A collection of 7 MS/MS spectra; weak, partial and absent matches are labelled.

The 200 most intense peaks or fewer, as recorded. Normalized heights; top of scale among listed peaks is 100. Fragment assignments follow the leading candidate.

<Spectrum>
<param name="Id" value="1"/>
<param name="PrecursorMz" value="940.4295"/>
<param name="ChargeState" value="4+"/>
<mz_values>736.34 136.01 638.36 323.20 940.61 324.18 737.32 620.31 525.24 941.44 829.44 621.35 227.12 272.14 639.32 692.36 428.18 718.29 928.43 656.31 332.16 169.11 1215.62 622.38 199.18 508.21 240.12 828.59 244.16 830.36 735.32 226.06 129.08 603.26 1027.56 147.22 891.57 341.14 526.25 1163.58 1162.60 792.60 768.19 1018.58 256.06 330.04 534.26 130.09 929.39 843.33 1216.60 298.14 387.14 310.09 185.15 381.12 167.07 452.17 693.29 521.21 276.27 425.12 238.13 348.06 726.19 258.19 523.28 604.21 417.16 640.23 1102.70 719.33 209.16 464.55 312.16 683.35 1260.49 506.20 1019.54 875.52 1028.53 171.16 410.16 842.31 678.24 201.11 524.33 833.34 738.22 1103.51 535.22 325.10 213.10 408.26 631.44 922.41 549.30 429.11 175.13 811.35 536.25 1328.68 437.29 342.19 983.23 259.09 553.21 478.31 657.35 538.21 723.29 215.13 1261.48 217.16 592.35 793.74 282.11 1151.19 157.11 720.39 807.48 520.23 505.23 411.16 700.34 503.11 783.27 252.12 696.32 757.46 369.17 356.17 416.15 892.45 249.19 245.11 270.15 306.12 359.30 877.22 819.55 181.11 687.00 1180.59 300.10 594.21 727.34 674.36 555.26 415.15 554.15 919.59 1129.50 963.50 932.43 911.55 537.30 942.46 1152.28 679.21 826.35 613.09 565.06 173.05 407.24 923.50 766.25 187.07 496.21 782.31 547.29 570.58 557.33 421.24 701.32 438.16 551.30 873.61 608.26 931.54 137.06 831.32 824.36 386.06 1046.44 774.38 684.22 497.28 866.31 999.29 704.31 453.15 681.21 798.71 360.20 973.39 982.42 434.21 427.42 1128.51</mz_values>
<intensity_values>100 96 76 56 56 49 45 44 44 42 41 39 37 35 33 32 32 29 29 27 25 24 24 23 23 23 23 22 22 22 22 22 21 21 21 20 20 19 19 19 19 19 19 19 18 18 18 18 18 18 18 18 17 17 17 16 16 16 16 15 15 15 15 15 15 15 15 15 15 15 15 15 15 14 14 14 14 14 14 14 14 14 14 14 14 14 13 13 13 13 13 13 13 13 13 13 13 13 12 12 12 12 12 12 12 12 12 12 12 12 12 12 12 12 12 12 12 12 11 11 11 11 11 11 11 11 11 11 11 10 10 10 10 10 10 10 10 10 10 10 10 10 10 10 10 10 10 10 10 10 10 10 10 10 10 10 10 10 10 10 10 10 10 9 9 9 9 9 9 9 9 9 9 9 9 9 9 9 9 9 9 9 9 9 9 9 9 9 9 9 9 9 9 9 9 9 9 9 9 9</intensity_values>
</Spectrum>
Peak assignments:
- y1, 147.22
- y2, 276.27
- y4, 520.23
- y6, 692.36
- y7, 829.44
- y8, 928.43
- y9, 1027.56
- y11, 1215.62
- y12, 1328.68
- y21^2, 1102.70
- y22^2, 1151.19
- b3, 421.24
- b4, 534.26
- b6, 736.34
- b7, 833.34
- b11, 1260.49
- b22^2, 1180.59
- b2-H2O, 306.12
- b3-H3PO4, 323.20
- b6-H3PO4, 638.36
- b11-H3PO4, 1162.60
- y5 or b5, 621.35
- b6-H3PO4 M+1, 639.32
- y6 M+1, 693.29
- b6 M+1, 737.32
- y7 M+1, 830.36
- y8 M+1, 929.39
- y9 M+1, 1028.53
- y11 M+1, 1216.60
- b11 M+1, 1261.48
Suggested sequence: RS[Phospho]PLSDPPSQDPTPAAT[Phospho]PEAPSAISTVVHATDEEK (0.50); or RS[Phospho]PLSDPPSQDPT[Phospho]PAATPEAPSAISTVVHATDEEK (0.30); or RS[Phospho]PLSDPPSQDPTPAATPEAPS[Phospho]AISTVVHATDEEK (0.10)
From protein: Transforming acidic coiled-coil-containing protein 2 (Tacc2, Q9JJG0); Observed mass: 3757.689 Da

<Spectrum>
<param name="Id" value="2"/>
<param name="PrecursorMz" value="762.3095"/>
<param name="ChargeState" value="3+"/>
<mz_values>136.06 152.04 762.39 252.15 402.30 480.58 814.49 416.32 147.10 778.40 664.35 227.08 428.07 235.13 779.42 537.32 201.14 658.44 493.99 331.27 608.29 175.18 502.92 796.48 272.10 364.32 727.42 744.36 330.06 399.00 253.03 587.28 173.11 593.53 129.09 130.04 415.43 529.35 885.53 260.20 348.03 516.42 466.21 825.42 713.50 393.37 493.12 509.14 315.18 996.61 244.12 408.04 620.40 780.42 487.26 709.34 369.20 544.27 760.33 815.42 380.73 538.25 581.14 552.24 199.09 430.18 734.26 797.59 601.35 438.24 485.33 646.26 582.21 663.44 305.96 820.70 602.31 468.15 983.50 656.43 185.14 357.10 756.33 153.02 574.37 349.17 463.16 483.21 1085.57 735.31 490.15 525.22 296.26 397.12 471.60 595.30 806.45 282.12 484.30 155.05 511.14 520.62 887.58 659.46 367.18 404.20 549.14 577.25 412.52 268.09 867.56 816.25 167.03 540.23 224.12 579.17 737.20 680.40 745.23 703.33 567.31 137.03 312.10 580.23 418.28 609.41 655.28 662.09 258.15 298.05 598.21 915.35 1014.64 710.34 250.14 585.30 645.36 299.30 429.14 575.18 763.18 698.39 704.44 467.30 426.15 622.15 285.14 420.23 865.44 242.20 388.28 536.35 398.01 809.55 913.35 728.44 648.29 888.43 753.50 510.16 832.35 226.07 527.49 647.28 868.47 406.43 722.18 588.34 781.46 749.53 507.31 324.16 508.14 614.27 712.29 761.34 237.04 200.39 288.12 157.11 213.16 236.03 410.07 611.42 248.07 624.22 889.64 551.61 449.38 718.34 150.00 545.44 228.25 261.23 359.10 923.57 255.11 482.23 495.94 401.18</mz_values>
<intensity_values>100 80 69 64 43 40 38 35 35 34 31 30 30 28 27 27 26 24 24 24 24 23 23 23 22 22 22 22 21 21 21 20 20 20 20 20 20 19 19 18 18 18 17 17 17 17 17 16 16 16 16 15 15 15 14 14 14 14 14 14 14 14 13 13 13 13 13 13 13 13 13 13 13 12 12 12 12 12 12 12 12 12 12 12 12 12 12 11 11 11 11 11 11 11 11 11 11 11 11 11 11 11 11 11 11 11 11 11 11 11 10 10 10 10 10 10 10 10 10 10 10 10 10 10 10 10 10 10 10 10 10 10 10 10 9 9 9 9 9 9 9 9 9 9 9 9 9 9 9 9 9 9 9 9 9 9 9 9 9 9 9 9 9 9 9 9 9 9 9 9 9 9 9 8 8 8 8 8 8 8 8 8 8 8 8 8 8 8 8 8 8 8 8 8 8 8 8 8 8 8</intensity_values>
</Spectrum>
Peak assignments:
- y1, 147.10
- y2, 260.20
- y3, 331.27
- y7, 601.35
- y8, 658.44
- y9, 825.42
- y11, 983.50
- b2, 252.15
- b6, 608.29
- b7, 709.34
- b11^2, 587.28
- y9-H3PO4, 727.42
- b8-H3PO4, 778.40
- a2, 224.12
- b15^2 or y10-H3PO4, 814.49
- b6 M+1, 609.41
- y8 M+1, 659.46
- y9-H3PO4 M+1, 728.44
Suggested sequence: NHPGSDTS[Phospho]PEAEASS[Phospho]GGGGVALK (0.85); or NHPGSDTSPEAEAS[Phospho]S[Phospho]GGGGVALK (0.05)
From protein: Large neutral amino acids transporter small subunit 2 (Slc7a8, Q9QXW9); Observed mass: 2283.907 Da; Stretches of unproven order: N1-H2, P3-D6, S8-A11, A13-S14, G17-V20

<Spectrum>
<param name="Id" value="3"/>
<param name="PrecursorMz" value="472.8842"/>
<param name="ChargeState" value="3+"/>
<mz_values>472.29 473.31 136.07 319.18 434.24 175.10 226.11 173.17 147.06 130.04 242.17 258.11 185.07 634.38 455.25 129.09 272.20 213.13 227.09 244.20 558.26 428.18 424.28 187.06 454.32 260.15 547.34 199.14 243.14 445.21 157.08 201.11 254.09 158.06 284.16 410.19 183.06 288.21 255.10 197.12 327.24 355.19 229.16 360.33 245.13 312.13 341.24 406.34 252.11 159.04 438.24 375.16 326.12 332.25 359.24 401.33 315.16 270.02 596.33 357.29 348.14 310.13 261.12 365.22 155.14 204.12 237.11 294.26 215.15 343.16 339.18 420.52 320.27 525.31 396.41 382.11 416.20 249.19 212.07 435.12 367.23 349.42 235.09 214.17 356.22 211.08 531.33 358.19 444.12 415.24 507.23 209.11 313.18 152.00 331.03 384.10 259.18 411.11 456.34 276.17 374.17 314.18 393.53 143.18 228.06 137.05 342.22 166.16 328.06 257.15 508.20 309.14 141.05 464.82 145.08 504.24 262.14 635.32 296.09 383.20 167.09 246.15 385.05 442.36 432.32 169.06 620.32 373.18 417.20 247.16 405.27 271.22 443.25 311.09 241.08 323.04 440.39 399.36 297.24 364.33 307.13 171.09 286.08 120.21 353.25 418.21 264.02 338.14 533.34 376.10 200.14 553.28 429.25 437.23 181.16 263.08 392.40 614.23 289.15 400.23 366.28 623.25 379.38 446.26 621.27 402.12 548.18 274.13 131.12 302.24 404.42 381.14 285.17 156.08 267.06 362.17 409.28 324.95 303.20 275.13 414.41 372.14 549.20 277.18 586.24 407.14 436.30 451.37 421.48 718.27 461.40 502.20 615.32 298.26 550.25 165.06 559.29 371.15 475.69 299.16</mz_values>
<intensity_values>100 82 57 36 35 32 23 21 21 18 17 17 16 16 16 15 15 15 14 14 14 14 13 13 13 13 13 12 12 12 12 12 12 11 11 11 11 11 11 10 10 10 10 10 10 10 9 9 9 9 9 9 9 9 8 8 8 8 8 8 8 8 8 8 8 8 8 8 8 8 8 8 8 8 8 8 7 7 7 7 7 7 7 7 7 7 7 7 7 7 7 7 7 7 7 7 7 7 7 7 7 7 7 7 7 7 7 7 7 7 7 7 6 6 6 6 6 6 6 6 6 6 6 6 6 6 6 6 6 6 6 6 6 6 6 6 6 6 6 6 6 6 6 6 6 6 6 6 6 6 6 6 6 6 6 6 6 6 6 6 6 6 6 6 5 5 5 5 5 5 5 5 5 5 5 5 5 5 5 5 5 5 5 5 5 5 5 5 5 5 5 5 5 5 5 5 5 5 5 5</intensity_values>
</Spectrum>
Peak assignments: none made
Suggested sequence: none found
Observed mass: 1415.631 Da

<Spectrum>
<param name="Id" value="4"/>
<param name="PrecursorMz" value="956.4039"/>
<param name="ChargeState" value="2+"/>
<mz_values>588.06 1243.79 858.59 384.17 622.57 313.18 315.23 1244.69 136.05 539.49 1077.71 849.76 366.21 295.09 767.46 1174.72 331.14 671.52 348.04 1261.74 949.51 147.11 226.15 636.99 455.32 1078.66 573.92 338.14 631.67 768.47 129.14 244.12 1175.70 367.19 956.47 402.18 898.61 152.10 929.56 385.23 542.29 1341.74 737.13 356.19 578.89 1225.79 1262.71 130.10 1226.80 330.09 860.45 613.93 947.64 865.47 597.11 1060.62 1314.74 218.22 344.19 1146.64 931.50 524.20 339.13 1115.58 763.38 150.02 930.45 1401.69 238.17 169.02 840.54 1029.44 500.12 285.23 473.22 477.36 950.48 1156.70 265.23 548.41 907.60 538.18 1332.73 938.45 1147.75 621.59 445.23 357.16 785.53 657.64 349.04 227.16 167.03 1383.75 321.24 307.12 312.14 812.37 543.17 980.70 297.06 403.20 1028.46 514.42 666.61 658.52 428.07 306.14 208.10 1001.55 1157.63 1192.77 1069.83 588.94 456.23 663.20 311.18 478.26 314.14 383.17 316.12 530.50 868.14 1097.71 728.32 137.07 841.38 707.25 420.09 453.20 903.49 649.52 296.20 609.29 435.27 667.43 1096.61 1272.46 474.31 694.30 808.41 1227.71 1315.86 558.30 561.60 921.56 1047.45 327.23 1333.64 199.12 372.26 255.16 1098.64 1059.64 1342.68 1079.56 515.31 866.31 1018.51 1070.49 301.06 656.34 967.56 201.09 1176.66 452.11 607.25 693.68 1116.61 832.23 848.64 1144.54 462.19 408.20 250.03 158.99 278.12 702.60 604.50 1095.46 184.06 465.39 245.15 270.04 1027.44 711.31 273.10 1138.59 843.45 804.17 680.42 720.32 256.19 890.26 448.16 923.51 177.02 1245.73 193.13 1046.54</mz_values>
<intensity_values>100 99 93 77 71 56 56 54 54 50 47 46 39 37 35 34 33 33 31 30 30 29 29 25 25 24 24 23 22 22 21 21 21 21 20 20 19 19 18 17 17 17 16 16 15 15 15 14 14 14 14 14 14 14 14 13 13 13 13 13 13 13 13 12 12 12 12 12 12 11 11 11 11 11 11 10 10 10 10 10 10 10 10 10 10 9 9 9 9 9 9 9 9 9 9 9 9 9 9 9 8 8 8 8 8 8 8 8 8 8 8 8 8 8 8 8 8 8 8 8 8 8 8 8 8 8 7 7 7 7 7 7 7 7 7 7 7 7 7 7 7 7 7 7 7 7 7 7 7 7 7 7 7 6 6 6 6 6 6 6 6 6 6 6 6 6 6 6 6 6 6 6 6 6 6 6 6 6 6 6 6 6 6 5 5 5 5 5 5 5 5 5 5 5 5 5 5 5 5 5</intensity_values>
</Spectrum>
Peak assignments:
- y1, 147.11
- y2, 218.22
- y3, 315.23
- y8, 865.47
- b2, 244.12
- b3, 331.14
- b4, 402.18
- b5, 473.22
- b7, 737.13
- b10, 1047.45
- b11, 1144.54
- b12, 1272.46
- y1-H2O, 129.14
- y8-H3PO4, 767.46
- y9-H3PO4, 923.51
- y11-H3PO4, 1077.71
- b2-H2O, 226.15
- b3-H2O, 313.18
- b10-H3PO4, 949.51
- b10-H2O, 1029.44
- b11-H3PO4, 1046.54
- b12-H3PO4, 1174.72
- b13-H3PO4, 1261.74
- b14-H3PO4, 1332.73
- a5, 445.23
- y4-H3PO4 or b4-H2O, 384.17
- y5-H3PO4 or b5-H2O, 455.32
- y6-H3PO4 or a6, 542.29
- b12-H3PO4^2 or y11^2, 588.06
- y13-H3PO4 or b13-H2O, 1341.74
- precursor-H3PO4^2, 907.60
- precursor-H2O^2, 947.64
- y8 M+1, 866.31
- b10-H3PO4 M+1, 950.48
- b13-H3PO4 M+1, 1262.71
- b14-H3PO4 M+1, 1333.64
Suggested sequence: ENSAAPS[Phospho]PGRPQSAS[Phospho]PAK (0.98)
From protein: Paralemmin-1 (Palm, Q9Z0P4); Observed mass: 1910.793 Da; Stretches of unproven order: E1-N2, P6-S7, P8-R10, S13-S15

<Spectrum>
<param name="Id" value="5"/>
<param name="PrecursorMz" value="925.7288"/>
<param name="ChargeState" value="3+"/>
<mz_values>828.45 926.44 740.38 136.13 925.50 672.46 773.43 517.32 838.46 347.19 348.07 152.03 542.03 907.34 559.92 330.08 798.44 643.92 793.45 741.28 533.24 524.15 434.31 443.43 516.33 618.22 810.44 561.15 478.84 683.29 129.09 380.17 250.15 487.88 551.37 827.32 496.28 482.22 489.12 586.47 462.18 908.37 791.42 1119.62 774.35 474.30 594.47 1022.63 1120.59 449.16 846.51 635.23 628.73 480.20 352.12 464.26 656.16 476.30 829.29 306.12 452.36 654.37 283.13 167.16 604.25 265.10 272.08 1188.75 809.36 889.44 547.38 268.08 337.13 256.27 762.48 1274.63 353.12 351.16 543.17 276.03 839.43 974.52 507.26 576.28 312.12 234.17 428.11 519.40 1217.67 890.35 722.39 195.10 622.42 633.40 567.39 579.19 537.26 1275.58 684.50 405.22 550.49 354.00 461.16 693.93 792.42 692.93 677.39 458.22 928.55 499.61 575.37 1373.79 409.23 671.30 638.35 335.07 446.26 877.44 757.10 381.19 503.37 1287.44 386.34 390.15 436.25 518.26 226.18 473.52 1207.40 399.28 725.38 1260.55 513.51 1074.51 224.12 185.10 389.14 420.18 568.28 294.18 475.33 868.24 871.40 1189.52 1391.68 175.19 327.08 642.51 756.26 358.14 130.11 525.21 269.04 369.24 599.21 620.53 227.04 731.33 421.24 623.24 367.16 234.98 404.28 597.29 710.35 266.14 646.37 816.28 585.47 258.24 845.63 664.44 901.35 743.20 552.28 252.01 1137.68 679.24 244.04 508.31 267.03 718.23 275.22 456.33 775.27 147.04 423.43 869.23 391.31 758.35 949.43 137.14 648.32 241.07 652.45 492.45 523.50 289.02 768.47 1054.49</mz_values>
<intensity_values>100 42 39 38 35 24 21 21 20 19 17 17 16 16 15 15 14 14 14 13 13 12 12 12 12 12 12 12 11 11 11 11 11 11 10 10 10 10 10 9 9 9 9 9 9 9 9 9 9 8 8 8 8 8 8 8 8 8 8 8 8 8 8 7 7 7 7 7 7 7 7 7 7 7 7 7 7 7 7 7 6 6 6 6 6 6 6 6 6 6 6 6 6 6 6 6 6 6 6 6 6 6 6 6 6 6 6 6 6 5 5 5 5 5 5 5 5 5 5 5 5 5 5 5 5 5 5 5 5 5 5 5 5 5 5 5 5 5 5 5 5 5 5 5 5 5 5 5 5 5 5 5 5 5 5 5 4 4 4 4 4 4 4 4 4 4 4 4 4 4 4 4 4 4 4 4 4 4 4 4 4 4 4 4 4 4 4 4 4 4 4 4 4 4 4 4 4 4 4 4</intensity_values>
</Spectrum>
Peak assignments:
- y1, 147.04
- y2, 234.17
- y5, 517.32
- y8, 838.46
- y12, 1287.44
- b2, 129.09
- b4, 337.13
- b5, 474.30
- b7, 618.22
- b11, 974.52
- b11^2, 487.88
- b12^2, 516.33
- b13^2, 559.92
- b16, 1391.68
- b18^2, 828.45
- y6-H3PO4, 586.47
- y8-H3PO4, 740.38
- y13-H3PO4^2, 643.92
- b9-H2O, 798.44
- b14-H2O^2, 594.47
- a6, 533.24
- y11-H3PO4 or y21-NH3^2, 1022.63
- y5 M+1, 518.26
- y8 M+1, 839.43
Suggested sequence: GAHAHSGPTSAGSSSVPS[Phospho]PGQPGS[Phospho]PSVSK (0.65); or GAHAHSGPTSAGSSS[Phospho]VPSPGQPGS[Phospho]PSVSK (0.15); or GAHAHSGPTSAGSS[Phospho]SVPSPGQPGS[Phospho]PSVSK (0.05)
From protein: Protein piccolo (Pclo, Q9QYX7); Observed mass: 2774.165 Da

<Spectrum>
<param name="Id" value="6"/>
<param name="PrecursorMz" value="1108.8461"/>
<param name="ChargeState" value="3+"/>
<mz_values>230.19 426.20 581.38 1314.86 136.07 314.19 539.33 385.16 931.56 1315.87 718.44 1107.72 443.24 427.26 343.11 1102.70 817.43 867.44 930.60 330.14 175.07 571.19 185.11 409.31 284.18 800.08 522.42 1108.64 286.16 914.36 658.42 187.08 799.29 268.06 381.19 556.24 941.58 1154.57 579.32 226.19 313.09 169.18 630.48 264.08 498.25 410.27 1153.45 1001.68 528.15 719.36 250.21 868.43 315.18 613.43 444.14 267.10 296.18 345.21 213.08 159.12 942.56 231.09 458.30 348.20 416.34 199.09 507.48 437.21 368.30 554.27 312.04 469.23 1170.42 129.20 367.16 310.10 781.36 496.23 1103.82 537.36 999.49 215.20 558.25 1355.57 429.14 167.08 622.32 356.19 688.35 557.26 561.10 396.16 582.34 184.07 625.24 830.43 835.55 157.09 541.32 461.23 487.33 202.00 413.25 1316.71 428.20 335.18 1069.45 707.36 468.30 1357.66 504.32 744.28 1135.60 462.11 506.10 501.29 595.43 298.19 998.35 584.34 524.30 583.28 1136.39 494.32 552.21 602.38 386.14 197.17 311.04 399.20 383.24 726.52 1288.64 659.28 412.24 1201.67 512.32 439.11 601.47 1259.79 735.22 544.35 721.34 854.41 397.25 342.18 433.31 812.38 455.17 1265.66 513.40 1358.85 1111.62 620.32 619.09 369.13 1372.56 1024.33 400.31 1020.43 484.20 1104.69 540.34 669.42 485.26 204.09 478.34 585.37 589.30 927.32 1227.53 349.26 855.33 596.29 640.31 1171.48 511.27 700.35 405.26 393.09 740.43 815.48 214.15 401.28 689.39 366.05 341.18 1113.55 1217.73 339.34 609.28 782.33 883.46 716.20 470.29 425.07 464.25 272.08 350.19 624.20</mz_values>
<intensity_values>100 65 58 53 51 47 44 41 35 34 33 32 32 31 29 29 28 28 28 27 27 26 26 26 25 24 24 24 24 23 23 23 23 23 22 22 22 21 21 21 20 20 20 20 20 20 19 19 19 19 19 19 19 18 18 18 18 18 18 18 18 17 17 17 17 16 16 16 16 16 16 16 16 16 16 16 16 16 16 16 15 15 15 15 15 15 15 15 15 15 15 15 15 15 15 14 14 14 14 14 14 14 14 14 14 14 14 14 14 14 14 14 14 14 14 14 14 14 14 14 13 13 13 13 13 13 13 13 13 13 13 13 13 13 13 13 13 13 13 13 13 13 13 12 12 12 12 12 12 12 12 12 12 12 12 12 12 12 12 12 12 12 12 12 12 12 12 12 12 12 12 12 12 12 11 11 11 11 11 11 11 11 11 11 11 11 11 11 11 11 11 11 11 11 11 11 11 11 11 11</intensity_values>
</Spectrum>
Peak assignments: none made
Suggested sequence: unknown
Observed mass: 3323.516 Da

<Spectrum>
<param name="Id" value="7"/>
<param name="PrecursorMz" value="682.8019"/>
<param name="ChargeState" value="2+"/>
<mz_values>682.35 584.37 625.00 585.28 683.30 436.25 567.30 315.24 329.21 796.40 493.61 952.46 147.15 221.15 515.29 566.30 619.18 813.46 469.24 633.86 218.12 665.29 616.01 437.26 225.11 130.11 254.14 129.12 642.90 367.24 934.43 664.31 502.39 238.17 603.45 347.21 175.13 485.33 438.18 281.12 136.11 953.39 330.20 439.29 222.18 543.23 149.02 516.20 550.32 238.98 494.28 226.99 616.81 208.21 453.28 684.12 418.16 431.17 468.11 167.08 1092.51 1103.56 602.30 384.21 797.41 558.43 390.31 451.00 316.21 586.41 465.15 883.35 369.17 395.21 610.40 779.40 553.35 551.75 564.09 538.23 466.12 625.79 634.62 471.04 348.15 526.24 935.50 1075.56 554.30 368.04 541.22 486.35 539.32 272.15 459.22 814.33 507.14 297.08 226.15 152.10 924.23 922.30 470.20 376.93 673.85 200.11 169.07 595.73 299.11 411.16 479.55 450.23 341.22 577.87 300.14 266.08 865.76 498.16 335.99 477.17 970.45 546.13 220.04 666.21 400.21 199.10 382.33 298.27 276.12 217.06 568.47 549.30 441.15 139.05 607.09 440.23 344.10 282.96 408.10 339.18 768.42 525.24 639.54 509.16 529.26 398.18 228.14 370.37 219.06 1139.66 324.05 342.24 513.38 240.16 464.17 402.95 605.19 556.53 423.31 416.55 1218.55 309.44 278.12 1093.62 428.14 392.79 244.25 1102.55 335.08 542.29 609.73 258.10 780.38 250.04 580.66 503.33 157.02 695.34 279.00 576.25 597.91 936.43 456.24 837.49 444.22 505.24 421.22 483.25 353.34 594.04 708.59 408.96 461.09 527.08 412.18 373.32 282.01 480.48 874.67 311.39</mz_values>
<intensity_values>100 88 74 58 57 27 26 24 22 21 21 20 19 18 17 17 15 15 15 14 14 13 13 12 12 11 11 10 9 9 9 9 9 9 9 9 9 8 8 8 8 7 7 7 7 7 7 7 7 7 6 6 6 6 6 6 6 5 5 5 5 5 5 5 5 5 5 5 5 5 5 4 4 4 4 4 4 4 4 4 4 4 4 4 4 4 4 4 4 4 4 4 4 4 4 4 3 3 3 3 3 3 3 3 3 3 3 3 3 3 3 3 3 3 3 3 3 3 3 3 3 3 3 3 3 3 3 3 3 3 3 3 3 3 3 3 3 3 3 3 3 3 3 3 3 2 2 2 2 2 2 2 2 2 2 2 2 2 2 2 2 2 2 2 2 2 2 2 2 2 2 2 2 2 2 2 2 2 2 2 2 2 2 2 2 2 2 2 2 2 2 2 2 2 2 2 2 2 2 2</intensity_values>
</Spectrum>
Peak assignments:
- y1, 147.15
- y2, 218.12
- y3, 315.24
- b2, 254.14
- b3, 311.39
- b4, 439.29
- b5, 567.30
- b7, 796.40
- b8, 883.35
- b11, 1218.55
- y1-NH3, 130.11
- y4-H3PO4, 384.21
- b4-H2O, 421.22
- b5-H2O, 549.30
- b5-NH3, 550.32
- b6-H2O, 664.31
- b7-NH3, 779.40
- b9-H3PO4, 952.46
- a1 or y1-H2O, 129.12
- b6-NH3 or y6-H2O, 665.29
- precursor-H3PO4^2, 633.86
- b4 M+1, 440.23
- b5 M+1, 568.47
- b7 M+1, 797.41
- b9-H3PO4 M+1, 953.39
Suggested sequence: RPGQQDNSS[Phospho]PAK (0.95)
From protein: Serine/threonine-protein kinase WNK2 (Wnk2, Q3UH66); Observed mass: 1363.589 Da; Stretches of unproven order: R1-P2, D6-N7

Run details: Biological source: Mus musculus. Spectra from Orbitrap Fusion Lumos. Fragment tolerance: 0.5 m/z.